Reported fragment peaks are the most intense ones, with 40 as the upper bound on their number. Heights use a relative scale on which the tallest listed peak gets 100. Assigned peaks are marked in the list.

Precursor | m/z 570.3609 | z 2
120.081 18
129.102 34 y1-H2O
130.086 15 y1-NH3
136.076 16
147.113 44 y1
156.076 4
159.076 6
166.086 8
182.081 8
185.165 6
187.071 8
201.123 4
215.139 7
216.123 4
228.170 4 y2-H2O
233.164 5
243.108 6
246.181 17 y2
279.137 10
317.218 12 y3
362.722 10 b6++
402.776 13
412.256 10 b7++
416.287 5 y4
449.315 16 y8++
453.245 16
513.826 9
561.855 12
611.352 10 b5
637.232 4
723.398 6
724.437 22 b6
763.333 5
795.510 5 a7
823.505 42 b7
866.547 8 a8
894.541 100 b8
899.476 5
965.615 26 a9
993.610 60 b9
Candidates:
1. [Acetyl]-AELRVLVAVK (confidence 99%)
Modifications: acetylation on the N-terminus | Elemental formula: C52H94N14O14 | Calculated mass: 1138.7074 Da | Error: -0.1 ppm | Bond coverage: 6 of 9 | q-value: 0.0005 | Protein match: Electron transfer flavoprotein subunit beta (ETFB, P38117) | Organism: Homo sapiens

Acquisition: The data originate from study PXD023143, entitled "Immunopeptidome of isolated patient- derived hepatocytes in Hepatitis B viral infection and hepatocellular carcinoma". Material from Homo sapiens was analysed. HLA-I immunoprecipitation from isolated hepatocytes; peptides eluted with 0.15% TFA, 10 kDa filtered, C18/HLB desalted; nanoLC (50 cm C18, 2 h gradient) on Orbitrap Fusion Lumos, positive mode, DDA with HCD fragmentation. The sample: extract: HLA-I bound peptides (immunoprecipitation). There was no protease digestion in this experiment. MS/MS on Orbitrap Fusion Lumos, fragmentation by HCD.